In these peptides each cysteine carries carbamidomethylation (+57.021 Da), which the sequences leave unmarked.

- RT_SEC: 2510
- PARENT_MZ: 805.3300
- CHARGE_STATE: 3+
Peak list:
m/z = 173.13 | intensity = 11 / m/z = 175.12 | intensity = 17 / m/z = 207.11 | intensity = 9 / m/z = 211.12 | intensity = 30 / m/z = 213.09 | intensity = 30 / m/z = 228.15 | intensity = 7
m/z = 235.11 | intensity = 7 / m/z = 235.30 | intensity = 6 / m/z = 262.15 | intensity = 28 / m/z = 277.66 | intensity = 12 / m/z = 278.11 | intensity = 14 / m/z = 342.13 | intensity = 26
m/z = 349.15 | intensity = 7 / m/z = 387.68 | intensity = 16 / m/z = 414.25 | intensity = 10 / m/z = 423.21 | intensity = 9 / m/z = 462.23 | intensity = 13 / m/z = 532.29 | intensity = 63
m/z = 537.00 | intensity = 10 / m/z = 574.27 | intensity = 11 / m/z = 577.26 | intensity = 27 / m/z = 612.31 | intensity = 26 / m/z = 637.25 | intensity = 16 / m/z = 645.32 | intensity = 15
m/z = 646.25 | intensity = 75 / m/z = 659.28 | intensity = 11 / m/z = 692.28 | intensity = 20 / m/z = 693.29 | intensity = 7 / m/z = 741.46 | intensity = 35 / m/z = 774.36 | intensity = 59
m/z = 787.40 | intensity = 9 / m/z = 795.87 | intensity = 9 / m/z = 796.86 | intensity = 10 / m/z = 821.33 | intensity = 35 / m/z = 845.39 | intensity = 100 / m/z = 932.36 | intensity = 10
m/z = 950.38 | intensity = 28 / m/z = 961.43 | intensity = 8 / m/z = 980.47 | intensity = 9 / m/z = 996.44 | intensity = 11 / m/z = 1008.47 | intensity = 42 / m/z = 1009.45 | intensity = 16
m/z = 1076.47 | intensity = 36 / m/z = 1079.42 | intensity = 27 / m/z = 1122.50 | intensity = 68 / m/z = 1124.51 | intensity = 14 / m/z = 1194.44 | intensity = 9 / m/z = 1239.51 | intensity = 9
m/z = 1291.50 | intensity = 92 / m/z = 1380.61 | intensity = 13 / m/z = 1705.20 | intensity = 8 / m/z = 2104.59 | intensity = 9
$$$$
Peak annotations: y1+ +R at 175.12; y2+ +S at 262.15; y4+ +AE at 462.23; y5+ +D at 577.26; y6+ +D at 692.28; y7+ +E at 821.33; y8+ +E at 950.38; y9+ +E at 1079.42; y10+ +D at 1194.44; y11+ +P at 1291.50; y11++ at 646.25; b2+ +RA at 228.15; b4+ +SV at 414.25; b5+ +C at 574.27; b6+ +A at 645.32; b7+ +E at 774.36; b7++ at 387.68; b8+ +A at 845.39; b8++ at 423.21; b9+ +Y at 1008.47; b10+ +N at 1122.50; y8-H2O+ at 932.36; y11-H2O++ at 637.25; b2-NH3+ at 211.12; b12-NH3++ at 659.28; internal-AY-CO at 207.11; internal-PD at 213.09; internal-AY at 235.11; internal-YN at 278.11; internal-PDE at 342.13; internal-AYN at 349.15
Best hit: RASVCAEAYNPDEEEDDAESR with an M+1 precursor
Assignment confidence: fairly confident
Modifications: only the fixed ones
Molecular formula: C95H145N29O43S
Calculated monoisotopic mass: 2411.9772 Da
Matched intensity: 72%
Protein match: cAMP-dependent protein kinase type II-beta regulatory subunit (PRKAR2B, P31323)
Organism: Homo sapiens
Precursor neutral mass: 2412.968 Da (M+1 peak)

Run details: The sample under study is from Homo sapiens. Recorded for this sample: material: erythroid cells differentiated from umbilical cord blood; fraction: SCX fraction 3; method: label-free, Q Exactive. Proteins were digested with trypsin. Which fragmentation method? HCD.